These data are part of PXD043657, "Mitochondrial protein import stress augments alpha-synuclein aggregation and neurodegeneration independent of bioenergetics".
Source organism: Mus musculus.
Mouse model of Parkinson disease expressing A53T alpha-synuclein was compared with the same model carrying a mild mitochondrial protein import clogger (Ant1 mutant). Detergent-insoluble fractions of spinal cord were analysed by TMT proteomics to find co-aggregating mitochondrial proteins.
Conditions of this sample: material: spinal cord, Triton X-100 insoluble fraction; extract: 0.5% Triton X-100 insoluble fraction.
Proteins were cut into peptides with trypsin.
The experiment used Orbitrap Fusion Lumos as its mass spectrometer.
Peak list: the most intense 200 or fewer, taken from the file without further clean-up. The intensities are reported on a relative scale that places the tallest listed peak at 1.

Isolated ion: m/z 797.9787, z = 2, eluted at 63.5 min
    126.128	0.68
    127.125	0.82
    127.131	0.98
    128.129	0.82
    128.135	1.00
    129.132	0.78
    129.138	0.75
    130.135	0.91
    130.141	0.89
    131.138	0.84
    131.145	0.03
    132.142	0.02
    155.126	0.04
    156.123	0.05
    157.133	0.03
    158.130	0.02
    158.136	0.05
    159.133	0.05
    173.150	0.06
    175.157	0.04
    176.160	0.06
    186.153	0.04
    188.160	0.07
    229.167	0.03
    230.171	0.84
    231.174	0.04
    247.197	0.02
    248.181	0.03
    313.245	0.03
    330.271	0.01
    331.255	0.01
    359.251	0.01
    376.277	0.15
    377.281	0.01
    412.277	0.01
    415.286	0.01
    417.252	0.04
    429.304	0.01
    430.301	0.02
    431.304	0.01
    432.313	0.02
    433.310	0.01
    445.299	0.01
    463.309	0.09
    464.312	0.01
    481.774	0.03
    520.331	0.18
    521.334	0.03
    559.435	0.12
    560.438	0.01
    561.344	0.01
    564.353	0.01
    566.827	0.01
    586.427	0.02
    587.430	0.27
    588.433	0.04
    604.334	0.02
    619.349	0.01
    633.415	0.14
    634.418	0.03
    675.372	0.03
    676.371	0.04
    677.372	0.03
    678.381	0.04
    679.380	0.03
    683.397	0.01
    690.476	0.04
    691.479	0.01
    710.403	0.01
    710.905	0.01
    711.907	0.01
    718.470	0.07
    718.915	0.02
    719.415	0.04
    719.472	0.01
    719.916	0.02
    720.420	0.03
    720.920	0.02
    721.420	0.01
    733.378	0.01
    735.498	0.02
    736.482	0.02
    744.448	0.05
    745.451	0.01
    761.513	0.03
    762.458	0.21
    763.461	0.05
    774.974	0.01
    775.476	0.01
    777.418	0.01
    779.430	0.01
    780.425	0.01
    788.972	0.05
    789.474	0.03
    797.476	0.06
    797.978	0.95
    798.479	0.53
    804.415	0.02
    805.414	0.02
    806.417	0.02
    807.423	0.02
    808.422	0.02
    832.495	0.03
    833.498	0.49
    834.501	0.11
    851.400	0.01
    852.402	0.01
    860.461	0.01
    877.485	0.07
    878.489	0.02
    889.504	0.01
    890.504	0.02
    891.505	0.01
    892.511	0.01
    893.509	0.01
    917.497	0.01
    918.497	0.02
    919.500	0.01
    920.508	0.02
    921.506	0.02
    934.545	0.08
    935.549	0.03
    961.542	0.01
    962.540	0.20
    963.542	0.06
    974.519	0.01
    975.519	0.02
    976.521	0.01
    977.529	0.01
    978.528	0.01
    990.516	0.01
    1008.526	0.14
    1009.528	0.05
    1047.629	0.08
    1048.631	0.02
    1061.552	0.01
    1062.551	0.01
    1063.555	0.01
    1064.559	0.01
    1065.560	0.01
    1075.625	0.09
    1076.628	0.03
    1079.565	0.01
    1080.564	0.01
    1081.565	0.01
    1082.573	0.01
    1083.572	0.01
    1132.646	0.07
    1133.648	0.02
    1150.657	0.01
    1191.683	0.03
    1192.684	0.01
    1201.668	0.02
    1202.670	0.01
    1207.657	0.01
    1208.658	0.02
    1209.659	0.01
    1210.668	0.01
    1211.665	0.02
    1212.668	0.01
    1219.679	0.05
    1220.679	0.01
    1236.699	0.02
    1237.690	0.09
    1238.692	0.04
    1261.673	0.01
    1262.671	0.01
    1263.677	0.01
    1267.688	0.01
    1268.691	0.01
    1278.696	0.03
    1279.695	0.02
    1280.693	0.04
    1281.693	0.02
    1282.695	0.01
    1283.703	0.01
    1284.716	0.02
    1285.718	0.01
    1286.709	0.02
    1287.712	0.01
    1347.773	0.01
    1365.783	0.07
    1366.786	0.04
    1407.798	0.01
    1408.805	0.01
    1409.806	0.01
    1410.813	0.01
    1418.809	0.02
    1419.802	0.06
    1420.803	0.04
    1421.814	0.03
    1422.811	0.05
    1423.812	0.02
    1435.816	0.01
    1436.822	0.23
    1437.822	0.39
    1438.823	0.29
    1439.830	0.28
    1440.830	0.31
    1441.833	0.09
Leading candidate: [+229.1629]-K[+229.1629]MDELGSK[+229.1629]
Chance of being right: 0.99
Modifications: a TMT 6/10/11-plex tag on the N-terminus, a TMT 6/10/11-plex tag on K1 and a TMT 6/10/11-plex tag on K8 | Mass error: +3.7 ppm | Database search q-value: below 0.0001 | Source protein: Claudin-11 (Cldn11, Q60771) | Taxon: Mus musculus | Measured neutral mass: 1593.943 Da | Stretches of unproven order: none
Peak labels: 376.277: y1, 463.309: y2, 520.331: y3, 633.415: y4, 762.458: y5, 877.485: y6, 1008.526: y7, 587.430: b1, 718.470: b2, 833.498: b3, 962.540: b4, 481.774: b4(2+), 1075.625: b5, 1132.646: b6, 566.827: b6(2+), 1219.679: b7, 359.251: y1-NH3, 445.299: y2-H2O, 744.448: y5-H2O, 860.461: y6-NH3, 990.516: y7-H2O, 1201.668: b7-H2O, 559.435: a1, 690.476: a2, 934.545: a4, 1047.629: a5, 1191.683: a7, 788.972: p-H2O(2+), 797.978: p(2+), 230.171: cleaved tag, 126.128: tag reporter, 127.125: tag reporter, 127.131: tag reporter, 128.129: tag reporter, 128.135: tag reporter, 129.132: tag reporter, 129.138: tag reporter, 130.135: tag reporter, 130.141: tag reporter, 131.138: tag reporter, 131.145: tag reporter, 132.142: tag reporter isotope, 231.174: cleaved tag isotope, 377.281: y1 isotope, 464.312: y2 isotope, 521.334: y3 isotope, 560.438: a1 isotope, 588.433: b1 isotope, 634.418: y4 isotope, 691.479: a2 isotope, 719.472: b2 isotope, 745.451: y5-H2O isotope, 763.461: y5 isotope, 789.474: p-H2O(2+) isotope, 798.479: p(2+) isotope, 834.501: b3 isotope, 878.489: y6 isotope, 935.549: a4 isotope, 963.542: b4 isotope, 1009.528: y7 isotope, 1048.631: a5 isotope, 1076.628: b5 isotope, 1133.648: b6 isotope, 1192.684: a7 isotope, 1202.670: b7-H2O isotope, 1220.679: b7 isotope